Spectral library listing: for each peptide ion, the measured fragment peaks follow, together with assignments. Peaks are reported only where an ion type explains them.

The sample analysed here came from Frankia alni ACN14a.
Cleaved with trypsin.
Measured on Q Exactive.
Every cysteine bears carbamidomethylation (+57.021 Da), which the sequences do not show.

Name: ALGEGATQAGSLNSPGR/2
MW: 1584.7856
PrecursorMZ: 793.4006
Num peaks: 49
157.134 354 a2
159.076 34 internal GE-28
175.119 63 y1
185.129 243 b2
187.071 159 internal GE
200.102 47 internal QA
212.102 38 internal TQ-18
230.113 83 internal TQ
242.150 217 b3
244.092 159 internal GEG
258.108 54 internal EGA
300.155 37 internal LGE
301.150 43 internal ATQ
312.164 49 y3-17
315.128 108 internal GEGA
329.193 430 y3
343.198 81 a4
371.196 65 b4
400.218 35 a5
416.227 227 y4
428.212 35 b5
471.256 125 a6
481.244 86 b6-18
499.255 63 b6
530.267 250 y5
582.288 93 b7-18
599.308 35 y13-18(2+)
600.298 48 b7
643.354 155 y6
692.338 72 y15-18(2+)
692.828 39 y15-17(2+)
710.348 71 b8-18
730.384 159 y7
770.383 35 y8-17
781.377 44 b9-18
784.391 62 parent-18(2+)
787.405 999 y8
841.417 45 y9-17
858.442 898 y9
969.479 130 y10-17
986.500 546 y10
1069.534 35 y11-18
1070.527 48 y11-17
1087.549 749 y11
1158.587 202 y12
1197.591 43 y13-18
1198.587 50 y13-17
1215.608 566 y13
1401.666 210 y15
Estimated confidence: very high

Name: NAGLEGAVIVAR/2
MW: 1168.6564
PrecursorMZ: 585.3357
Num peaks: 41
86.097 171 imm(L/I)
87.056 38 a1
143.118 104 internal GL-28
158.093 591 a2
169.061 56 b2-17
171.113 80 internal GL
175.119 126 y1
186.088 999 b2
187.073 11 internal EG
215.137 17 internal LE-28
225.098 23 b3-18
226.082 65 b3-17
228.135 21 internal GAV
229.130 25 y2-17
242.150 32 internal AGL
243.109 621 b3
243.134 39 internal LE
246.156 75 y2
300.156 36 internal GLE
328.199 88 y3-17
339.166 37 b4-17
341.218 27 internal GAVI
345.225 96 y3
356.193 94 b4
357.180 30 internal GLEG
371.194 20 internal AGLE
441.282 11 y4-17
457.243 10 a5
458.308 178 y4
485.232 20 b5
557.377 189 y5
596.266 12 b7-17
628.416 111 y6
668.409 19 y7-17
685.436 796 y7
796.468 93 y8-18
814.479 832 y8
927.562 183 y9
966.572 27 y10-18
984.585 603 y10
1055.623 12 y11
Estimated confidence: very high